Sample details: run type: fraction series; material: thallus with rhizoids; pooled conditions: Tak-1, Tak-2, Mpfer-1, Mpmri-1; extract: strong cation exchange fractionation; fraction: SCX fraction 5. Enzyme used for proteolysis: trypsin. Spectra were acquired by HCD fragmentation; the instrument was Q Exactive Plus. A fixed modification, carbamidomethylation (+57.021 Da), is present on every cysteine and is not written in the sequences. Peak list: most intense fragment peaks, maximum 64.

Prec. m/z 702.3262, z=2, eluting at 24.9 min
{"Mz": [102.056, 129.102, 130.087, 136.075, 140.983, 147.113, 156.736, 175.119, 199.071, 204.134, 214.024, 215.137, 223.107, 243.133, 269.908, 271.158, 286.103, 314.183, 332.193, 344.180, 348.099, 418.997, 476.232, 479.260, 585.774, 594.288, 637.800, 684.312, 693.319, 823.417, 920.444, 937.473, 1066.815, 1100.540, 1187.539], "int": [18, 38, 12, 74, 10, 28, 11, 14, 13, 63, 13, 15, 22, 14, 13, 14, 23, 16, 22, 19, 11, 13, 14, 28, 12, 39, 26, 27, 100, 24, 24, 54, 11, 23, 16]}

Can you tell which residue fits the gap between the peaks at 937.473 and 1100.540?
Between the peaks lies a gap of 163.067, matching tyrosine (Y), for which the residue mass is 163.063.

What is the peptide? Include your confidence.
ESSYNTDKFQGK (99%)

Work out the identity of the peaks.
102.056,a1
129.102,y1-H2O
130.087,y1-NH3
136.075,Imm-Y
147.113,y1
199.071,b2-H2O
204.134,y2
286.103,b3-H2O
314.183,y3-H2O
332.193,y3
479.260,y4
585.774,y10-NH3++
594.288,y10++
637.800,y11++
693.319,prec-H2O++
920.444,y8-NH3
937.473,y8
1100.540,y9